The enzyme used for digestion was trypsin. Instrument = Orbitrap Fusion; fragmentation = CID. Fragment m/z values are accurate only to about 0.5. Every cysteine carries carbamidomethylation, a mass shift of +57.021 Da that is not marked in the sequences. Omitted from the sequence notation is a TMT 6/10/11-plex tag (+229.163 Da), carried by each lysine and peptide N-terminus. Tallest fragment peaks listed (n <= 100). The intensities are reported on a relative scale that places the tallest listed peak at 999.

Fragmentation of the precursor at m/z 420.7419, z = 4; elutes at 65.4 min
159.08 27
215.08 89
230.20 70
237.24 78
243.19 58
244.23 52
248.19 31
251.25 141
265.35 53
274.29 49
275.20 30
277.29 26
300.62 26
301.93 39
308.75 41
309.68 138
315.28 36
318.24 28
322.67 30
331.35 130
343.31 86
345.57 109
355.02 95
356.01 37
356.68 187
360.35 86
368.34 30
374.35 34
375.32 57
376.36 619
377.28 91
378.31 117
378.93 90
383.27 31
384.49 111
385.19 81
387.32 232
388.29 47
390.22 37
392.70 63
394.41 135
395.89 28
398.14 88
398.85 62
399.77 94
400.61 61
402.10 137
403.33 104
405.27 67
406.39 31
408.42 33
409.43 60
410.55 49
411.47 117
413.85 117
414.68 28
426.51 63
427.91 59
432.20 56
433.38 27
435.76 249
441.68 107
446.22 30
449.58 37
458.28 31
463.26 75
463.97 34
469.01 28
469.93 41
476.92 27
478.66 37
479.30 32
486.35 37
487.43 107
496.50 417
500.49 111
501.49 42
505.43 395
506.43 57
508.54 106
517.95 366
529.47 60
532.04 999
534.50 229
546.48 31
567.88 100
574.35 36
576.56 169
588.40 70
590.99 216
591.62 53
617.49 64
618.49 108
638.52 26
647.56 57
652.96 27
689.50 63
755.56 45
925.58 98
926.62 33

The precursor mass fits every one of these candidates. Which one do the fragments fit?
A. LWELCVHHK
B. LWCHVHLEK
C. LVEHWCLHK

Choice B (LWCHVHLEK).

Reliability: very strong, 99%
Identified fragments: 376.36 [y1], 505.43 [y2], 618.49 [y3], 755.56 [y4], 378.31 [y4^2], 496.50 [y6^2], 576.56 [y7^2], 343.31 [b1], 529.47 [b2], 689.50 [b3], 413.85 [b4^2], 925.58 [b5], 532.04 [b6^2], 435.76 [b8^3], 315.28 [a1], 487.43 [y2-H2O or y6-H2O^2], 159.08 [imm W], 377.28 [y1 13C], 506.43 [y2 13C], 926.62 [b5 13C]